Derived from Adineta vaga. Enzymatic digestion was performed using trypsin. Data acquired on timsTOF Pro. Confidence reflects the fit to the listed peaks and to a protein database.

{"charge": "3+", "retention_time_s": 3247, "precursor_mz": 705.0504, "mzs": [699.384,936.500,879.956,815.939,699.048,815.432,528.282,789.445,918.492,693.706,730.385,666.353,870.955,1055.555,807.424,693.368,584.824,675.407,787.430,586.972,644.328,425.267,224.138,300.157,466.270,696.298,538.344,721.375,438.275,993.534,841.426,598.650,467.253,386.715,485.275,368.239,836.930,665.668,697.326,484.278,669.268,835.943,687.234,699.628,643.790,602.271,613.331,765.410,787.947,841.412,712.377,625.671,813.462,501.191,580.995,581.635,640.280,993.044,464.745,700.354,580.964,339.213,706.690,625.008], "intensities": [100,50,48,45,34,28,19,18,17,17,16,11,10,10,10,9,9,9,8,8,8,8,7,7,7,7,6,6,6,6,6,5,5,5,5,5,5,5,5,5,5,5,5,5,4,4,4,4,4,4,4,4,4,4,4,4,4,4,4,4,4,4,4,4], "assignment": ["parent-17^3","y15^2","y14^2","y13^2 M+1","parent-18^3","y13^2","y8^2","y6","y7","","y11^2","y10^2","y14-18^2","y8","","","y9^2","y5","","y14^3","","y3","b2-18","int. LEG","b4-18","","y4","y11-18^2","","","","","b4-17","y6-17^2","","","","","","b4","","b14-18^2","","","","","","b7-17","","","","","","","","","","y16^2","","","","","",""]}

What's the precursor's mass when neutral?
Take the m/z, subtract 1.00728, multiply what remains by 3, and you get 2112.129 Da.

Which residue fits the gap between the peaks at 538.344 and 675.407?
Gap 137.063: histidine (H), residue mass 137.059.

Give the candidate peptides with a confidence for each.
{"QLLEGLQYLHENHILHR": "99%"}